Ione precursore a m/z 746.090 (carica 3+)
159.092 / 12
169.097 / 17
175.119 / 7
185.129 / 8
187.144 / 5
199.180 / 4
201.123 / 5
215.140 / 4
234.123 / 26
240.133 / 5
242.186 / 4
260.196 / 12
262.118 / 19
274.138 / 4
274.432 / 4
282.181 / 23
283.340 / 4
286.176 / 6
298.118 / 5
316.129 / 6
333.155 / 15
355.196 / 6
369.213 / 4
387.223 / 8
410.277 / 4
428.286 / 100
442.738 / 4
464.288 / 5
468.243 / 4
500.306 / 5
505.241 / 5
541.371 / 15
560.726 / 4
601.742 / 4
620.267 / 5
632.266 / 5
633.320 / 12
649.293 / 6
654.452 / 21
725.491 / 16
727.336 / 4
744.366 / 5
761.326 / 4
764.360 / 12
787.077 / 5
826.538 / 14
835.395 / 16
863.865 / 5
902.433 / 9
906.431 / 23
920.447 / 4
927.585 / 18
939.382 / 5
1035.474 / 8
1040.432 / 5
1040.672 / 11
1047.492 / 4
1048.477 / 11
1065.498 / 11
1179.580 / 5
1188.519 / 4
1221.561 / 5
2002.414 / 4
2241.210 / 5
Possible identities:
1. NFATNTLGTYILTTALIPALK - 0.99
Elemental formula: C104H170N24O30 | Theoretical neutral mass: 2235.2515 Da | Explained intensity: 63% | Cleavages seen: 12 of 20 | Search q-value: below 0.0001 | Order not fixed by the main ion series: N1-F2, T4-T6, L7-T9, Y10-I11, P18-A19, L20-K21
Peaks accounted for:
169.097 int(PA)
185.129 int(AL)
187.144 int(TL-28)
215.140 int(TL)
234.123 a2
242.186 y2-18
260.196 y2
262.118 b2
274.138 int(TTA)
282.181 int(IPA)
286.176 int(TAL)
316.129 b3-17
333.155 b3
387.223 int(LTTA)
410.277 y4-18
428.286 y4
541.371 y5
632.266 b6-17
649.293 b6
654.452 y6
725.491 y7
744.366 b7-18
826.538 y8
902.433 b9-18
920.447 b9
927.585 y9
1040.672 y10
1065.498 b10-18

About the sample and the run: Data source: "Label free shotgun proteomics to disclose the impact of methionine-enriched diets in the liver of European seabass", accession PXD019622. Organism of origin: Dicentrarchus labrax. Digest: trypsin. The mass spectrometer was Q Exactive.